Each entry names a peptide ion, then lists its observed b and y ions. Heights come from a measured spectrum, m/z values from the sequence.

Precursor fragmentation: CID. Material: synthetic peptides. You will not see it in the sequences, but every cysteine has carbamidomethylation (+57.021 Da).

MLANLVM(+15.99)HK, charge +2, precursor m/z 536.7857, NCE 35
<pre>
{245.1318, 2720} = b2
{284.1717, 709} = y2
{316.1689, 1724} = b3
{322.1834, 95} = y5²⁺
{379.2049, 495} = y6²⁺
{414.7234, 7275} = y7²⁺
{430.2119, 885} = b4
{431.2071, 3127} = y3
{463.7330, 125} = b8²⁺
{471.2655, 2825} = y8²⁺
{530.2755, 4578} = y4
{543.2960, 471} = b5
{642.3643, 709} = b6
{643.3596, 2559} = y5
{757.4025, 4258} = y6
{789.3997, 348} = b7
{828.4396, 10000} = y7
{926.4587, 999} = b8
{941.5237, 972} = y8
</pre>

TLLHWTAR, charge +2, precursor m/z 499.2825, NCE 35
<pre>
{175.1190, 339} = y1
{215.1390, 2312} = b2
{233.1446, 12} = b4²⁺
{246.1561, 303} = y2
{267.1452, 11} = y4²⁺
{328.2231, 427} = b3
{335.6746, 6348} = y5²⁺
{347.2037, 1664} = y3
{392.2166, 10000} = y6²⁺
{412.2267, 11} = b7²⁺
{448.7587, 1147} = y7²⁺
{465.2820, 2101} = b4
{533.2831, 7402} = y4
{651.3613, 749} = b5
{670.3420, 6655} = y5
{752.4090, 288} = b6
{783.4260, 4324} = y6
{823.4461, 264} = b7
{896.5101, 19} = y7
</pre>

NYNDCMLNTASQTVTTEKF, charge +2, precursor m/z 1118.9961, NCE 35
<pre>
{392.1565, 204} = b3
{423.2238, 783} = y3
{507.1834, 1011} = b4
{524.2715, 1396} = y4
{556.2852, 675} = y10²⁺
{625.3192, 10000} = y5
{667.2141, 697} = b5
{720.3724, 452} = y13²⁺
{724.3876, 2578} = y6
{785.8927, 1107} = y14²⁺
{798.2545, 2159} = b6
{825.4352, 6719} = y7
{865.9080, 526} = y15²⁺
{911.3386, 2360} = b7
{923.4215, 908} = y16²⁺
{953.4938, 5820} = y8
{980.4430, 1914} = y17²⁺
{1025.3815, 3059} = b8
{1036.4567, 3130} = b18²⁺
{1040.5259, 5664} = y9
{1111.5630, 613} = y10
{1126.4292, 211} = b9
{1197.4663, 1522} = b10
{1212.6107, 4285} = y11
{1284.4983, 482} = b11
{1326.6536, 7119} = y12
{1412.5569, 1554} = b12
{1439.7377, 2573} = y13
{1513.6046, 1235} = b13
{1570.7781, 1968} = y14
{1612.6730, 2023} = b14
{1713.7207, 837} = b15
{1814.7684, 602} = b16
{1845.8357, 752} = y16
{1943.8109, 894} = b17
{1959.8787, 148} = y17
</pre>

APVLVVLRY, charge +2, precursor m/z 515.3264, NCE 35
<pre>
{169.0972, 907} = b2
{182.0812, 707} = y1
{268.1656, 1569} = b3
{275.6710, 2} = y4²⁺
{325.2052, 13} = y5²⁺
{338.1823, 1787} = y2
{381.2496, 2815} = b4
{424.7895, 10000} = b8²⁺
{431.2815, 328} = y7²⁺
{451.2664, 2438} = y3
{480.3181, 6318} = b5
{550.3348, 6196} = y4
{579.3865, 1439} = b6
{649.4032, 6636} = y5
{692.4705, 974} = b7
{762.4872, 4268} = y6
{848.5717, 1924} = b8
{861.5557, 1688} = y7
{958.6084, 71} = y8
</pre>

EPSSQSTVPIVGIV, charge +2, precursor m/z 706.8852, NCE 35
<pre>
{227.1026, 18} = b2
{231.1703, 185} = y2
{288.1918, 723} = y3
{314.1347, 29} = b3
{387.2602, 896} = y4
{401.1667, 72} = b4
{500.3443, 115} = y5
{529.2253, 164} = b5
{597.3970, 9115} = y6
{616.2573, 221} = b6
{696.4655, 336} = y7
{717.3050, 206} = b7
{797.5131, 112} = y8
{816.3734, 10000} = b8
{884.5452, 223} = y9
{1012.6037, 90} = y10
{1026.5103, 2221} = b10
{1099.6357, 13} = y11
{1125.5786, 3416} = b11
{1182.6001, 5431} = b12
{1186.6677, 33} = y12
{1295.6842, 63} = b13
</pre>